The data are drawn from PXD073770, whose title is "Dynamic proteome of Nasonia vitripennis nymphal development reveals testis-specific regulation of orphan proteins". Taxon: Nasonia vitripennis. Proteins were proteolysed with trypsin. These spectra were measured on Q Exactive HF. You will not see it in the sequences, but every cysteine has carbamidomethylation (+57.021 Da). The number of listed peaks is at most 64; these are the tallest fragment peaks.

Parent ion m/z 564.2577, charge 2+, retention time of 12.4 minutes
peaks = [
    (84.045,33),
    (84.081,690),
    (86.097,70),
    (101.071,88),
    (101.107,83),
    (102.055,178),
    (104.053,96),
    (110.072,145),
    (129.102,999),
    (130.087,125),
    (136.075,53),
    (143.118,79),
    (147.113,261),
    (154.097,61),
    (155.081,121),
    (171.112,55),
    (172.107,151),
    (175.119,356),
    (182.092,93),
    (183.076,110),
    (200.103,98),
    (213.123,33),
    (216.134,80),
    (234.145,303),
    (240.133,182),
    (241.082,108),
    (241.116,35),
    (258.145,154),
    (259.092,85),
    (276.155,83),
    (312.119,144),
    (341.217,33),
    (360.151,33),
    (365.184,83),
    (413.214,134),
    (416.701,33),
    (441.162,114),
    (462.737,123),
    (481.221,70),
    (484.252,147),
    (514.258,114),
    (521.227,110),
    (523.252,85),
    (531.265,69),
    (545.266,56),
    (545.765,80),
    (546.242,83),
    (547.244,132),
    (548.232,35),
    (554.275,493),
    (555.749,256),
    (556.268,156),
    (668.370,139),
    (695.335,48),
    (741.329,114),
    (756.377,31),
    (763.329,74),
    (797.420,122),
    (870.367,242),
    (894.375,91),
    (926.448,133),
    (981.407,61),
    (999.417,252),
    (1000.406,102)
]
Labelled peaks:
| m/z | ion |
|---|---|
| 147.11 | y1+ +K |
| 234.15 | y2+ +S |
| 365.18 | y3+ +M |
| 523.25 | y5+ +SA |
| 741.33 | y7+ +SM |
| 870.37 | y8+ +E |
| 999.42 | y9+ +E |
| 258.15 | b2+ +KE |
| 763.33 | b7+ |
| 894.38 | b8+ +M |
| 981.41 | b9+ +S |
| 129.10 | y1-H2O+ |
| 130.09 | y1-NH3+ |
| 216.13 | y2-H2O+ |
| 240.13 | b2-H2O+ |
| 241.12 | b2-NH3+ |
| 101.11 | a1+ |
| 555.75 | parent-NH3++ |
| 84.05 | E-H2O immonium |
| 84.08 | K-NH3 immonium |
| 102.06 | E immonium |
| 104.05 | M immonium |
Rank 1: KEESMSAMSK
Confidence: secure
Not ruled out: none
Modifications: none; Precursor error: +0.9 ppm; Matched intensity: 50%; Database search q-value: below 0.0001; Measured neutral mass: 1126.501 Da
Looks chimeric with: QAEELAAHEK/2 at m/z 563.28, with b2+ 200.10, y2+ 276.16, y3+ 413.21, y4+ 484.25, y6+ 668.37, y7+ 797.42